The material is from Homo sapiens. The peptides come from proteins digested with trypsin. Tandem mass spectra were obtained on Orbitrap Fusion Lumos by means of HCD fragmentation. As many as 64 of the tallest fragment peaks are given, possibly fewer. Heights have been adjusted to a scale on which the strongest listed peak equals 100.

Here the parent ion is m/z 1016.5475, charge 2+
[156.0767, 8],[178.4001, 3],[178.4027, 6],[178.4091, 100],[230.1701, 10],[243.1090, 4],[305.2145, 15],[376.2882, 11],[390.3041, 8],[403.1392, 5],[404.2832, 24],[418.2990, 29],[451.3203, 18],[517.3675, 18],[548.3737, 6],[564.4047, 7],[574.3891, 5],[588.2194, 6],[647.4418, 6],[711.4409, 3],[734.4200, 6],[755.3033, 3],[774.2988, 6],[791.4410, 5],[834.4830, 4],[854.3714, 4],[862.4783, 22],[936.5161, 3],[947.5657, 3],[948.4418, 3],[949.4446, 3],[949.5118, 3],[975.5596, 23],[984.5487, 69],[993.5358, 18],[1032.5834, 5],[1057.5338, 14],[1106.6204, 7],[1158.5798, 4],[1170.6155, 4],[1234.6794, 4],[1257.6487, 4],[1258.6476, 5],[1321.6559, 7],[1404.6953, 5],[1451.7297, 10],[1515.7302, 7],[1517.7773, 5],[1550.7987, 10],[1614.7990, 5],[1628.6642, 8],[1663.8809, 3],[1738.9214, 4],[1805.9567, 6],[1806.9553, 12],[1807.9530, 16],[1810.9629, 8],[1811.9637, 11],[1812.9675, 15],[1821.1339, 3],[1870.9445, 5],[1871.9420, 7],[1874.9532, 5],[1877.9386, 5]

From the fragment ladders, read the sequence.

With a charge of 2+, the precursor at m/z 1016.5475 amounts to 2031.080 Da as a neutral molecule.

y ladder as read from the C-terminus, with water plus a proton (19.018) as the base:
y1 451.3203: +432.3025 = K(+304.21)
y2 564.4047: +113.0844 = L/I
y3 711.4409: +147.0362 = M(+15.99)
y ion 1057.5338: +346.0929 = a gap consistent with C(+57.02) + W
y ion 1170.6155: +113.0817 = L/I
y ion 1515.7302: +345.1147 = a stretch that the mass alone does not identify
y ion 1614.7990: +99.0688 = V
Beyond the last y ion, up to the whole peptide (MH+): 417.29 = L/I with the terminal +304.21

b ions read from the N-terminal end; the starting point is a proton (1.007):
b1 418.2990: +417.2917 = L/I with the terminal +304.21
b2 517.3675: +99.0685 = V
b3 574.3891: +57.0216 = G
b4 734.4200: +160.0309 = C(+57.02)
b5 791.4410: +57.0210 = G
b6 862.4783: +71.0373 = A
b7 975.5596: +113.0813 = L/I
b8 1032.5834: +57.0238 = G
b10 1321.6559: +289.0725 = a gap consistent with C(+57.02) + E
Last b ion to whole peptide (MH+, less water): 692.42 = a stretch that the mass alone does not identify

What the steps support is [+304.2071]-LVGC[+57.0215]GALG<289.0725>M[+15.9949]LK[+304.2071]; they leave the rest open. Each L may be isoleucine.

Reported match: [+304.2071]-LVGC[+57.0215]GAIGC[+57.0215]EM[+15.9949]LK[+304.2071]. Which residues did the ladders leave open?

- C[+57.0215]E: calculated 289.073, observed 289.0725
Total: 2031.081 Da calculated, 2031.080 Da from the precursor.

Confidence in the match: 99%
Explained peaks: 305.2145 = whole tag | 390.3041 = a1 | 418.2990 = b1 | 451.3203 = y1 | 517.3675 = b2 | 564.4047 = y2 | 574.3891 = b3 | 647.4418 = y3-CH4SO | 711.4409 = y3 | 734.4200 = b4 | 791.4410 = b5 | 834.4830 = a6 | 862.4783 = b6 | 936.5161 = y5-CH4SO | 947.5657 = a7 | 975.5596 = b7 | 984.5487 = precursor-CH4SO^2+ | 993.5358 = y6-CH4SO | 1032.5834 = b8 | 1057.5338 = y6 | 1106.6204 = y7-CH4SO | 1170.6155 = y7 | 1234.6794 = y9-CH4SO | 1321.6559 = b10 | 1404.6953 = b11-CH4SO | 1451.7297 = y11-CH4SO | 1515.7302 = y11 | 1517.7773 = b12-CH4SO | 1550.7987 = y12-CH4SO | 1614.7990 = y12